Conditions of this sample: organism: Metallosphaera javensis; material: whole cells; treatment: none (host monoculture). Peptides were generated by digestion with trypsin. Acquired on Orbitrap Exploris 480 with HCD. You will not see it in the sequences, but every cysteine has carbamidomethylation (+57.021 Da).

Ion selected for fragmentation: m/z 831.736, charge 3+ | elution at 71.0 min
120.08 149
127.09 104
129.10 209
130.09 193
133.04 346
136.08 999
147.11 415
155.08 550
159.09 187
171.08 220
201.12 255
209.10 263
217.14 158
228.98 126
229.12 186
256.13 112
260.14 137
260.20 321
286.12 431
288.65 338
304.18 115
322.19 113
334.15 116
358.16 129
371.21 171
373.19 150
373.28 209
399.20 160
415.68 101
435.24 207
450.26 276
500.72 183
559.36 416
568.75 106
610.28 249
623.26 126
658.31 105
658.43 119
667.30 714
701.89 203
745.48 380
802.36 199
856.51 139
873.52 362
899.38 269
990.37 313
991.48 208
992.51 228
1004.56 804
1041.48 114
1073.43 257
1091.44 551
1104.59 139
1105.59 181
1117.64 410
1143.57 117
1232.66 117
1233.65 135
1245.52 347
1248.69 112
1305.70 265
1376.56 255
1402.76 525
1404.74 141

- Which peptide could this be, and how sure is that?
  #1 HALQCGYCTPGMIMQSVWLLK 0.99

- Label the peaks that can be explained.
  [(136.08, "imm. Y"), (1004.56, "y8"), (667.30, "b6"), (1091.44, "b9"), (155.08, "internal PG"), (1402.76, "y12"), (286.12, "internal PGM"), (559.36, "y4"), (147.11, "y1"), (1117.64, "y9"), (873.52, "y7"), (1245.52, "b11"), (133.04, "imm. C(cam)"), (260.20, "y2"), (1305.70, "y11"), (209.10, "b2"), (1073.43, "b9-H2O"), (1376.56, "b12"), (610.28, "b5"), (129.10, "y1-H2O"), (373.28, "y3"), (701.89, "y12++"), (130.09, "y1-NH3"), (159.09, "imm. W"), (373.19, "internal IMQ"), (623.26, "b11++"), (658.43, "y5"), (334.15, "b6++"), (304.18, "b3-H2O"), (322.19, "b3"), (1248.69, "y10"), (256.13, "internal TPG"), (127.09, "internal PG-CO"), (415.68, "b7++")]

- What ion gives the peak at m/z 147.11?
  That peak, m/z 147.11, is y1: the last residue (K), charge 1+.

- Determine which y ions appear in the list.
  y1, y2, y3, y4, y5, y7, y8, y9, y10, y11 and y12.